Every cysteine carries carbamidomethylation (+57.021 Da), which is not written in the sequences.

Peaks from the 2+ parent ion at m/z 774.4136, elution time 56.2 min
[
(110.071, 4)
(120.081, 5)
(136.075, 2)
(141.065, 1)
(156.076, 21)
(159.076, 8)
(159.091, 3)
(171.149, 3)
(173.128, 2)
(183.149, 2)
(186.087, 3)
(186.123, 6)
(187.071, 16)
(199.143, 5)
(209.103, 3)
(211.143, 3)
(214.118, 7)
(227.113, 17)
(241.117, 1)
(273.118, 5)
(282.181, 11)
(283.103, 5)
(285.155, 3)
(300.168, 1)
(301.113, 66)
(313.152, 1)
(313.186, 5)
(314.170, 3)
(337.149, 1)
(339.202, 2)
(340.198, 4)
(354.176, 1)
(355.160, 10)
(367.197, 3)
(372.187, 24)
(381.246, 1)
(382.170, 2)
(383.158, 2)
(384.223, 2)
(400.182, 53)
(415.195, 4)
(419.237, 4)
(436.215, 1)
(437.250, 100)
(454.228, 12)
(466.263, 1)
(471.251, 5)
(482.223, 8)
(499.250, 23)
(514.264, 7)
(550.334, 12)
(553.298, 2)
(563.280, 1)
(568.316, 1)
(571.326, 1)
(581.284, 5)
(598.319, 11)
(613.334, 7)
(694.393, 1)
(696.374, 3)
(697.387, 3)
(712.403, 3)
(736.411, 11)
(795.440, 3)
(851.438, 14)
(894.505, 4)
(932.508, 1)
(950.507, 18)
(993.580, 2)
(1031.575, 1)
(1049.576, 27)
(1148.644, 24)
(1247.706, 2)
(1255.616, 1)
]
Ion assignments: 156.076 is y1 | 227.113 is y2 | 340.198 is y3 | 437.250 is y4 | 550.334 is y5 | 736.411 is y6 | 851.438 is y7 | 950.507 is y8 | 1049.576 is y9 | 1148.644 is y10 | 1247.706 is y11 | 187.071 is b2 | 301.113 is b3 | 400.182 is b4 | 499.250 is b5 | 598.319 is b6 | 697.387 is b7 | 209.103 is y2-H2O | 419.237 is y4-H2O | 283.103 is b3-H2O | 382.170 is b4-H2O | 383.158 is b4-NH3 | 482.223 is b5-NH3 | 159.076 is a2 | 273.118 is a3 | 372.187 is a4 | 171.149 is VV-CO internal | 183.149 is LP-CO internal | 186.087 is AN internal | 186.123 is NV-CO internal | 199.143 is VV internal | 211.143 is LP internal | 214.118 is NV internal | 282.181 is PLA internal | 285.155 is ANV internal | 300.168 is WL internal | 313.186 is NVV internal | 314.170 is VVD internal | 384.223 is ANVV internal | 415.195 is DWL internal | 514.264 is VDWL internal | 110.071 is immonium H | 159.091 is immonium W
Best candidate: DANVVVVDWLPLAH, secure, 99%
Modifications: none
Theoretical neutral mass: 1546.8144 Da
Error: -1.1 ppm
Matched intensity: 86%
Species: Homo sapiens
Precursor neutral mass: 1546.813 Da
Order not fixed by the main ion series: D1-A2

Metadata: The sample was obtained from Homo sapiens. Fragmentation was carried out by HCD.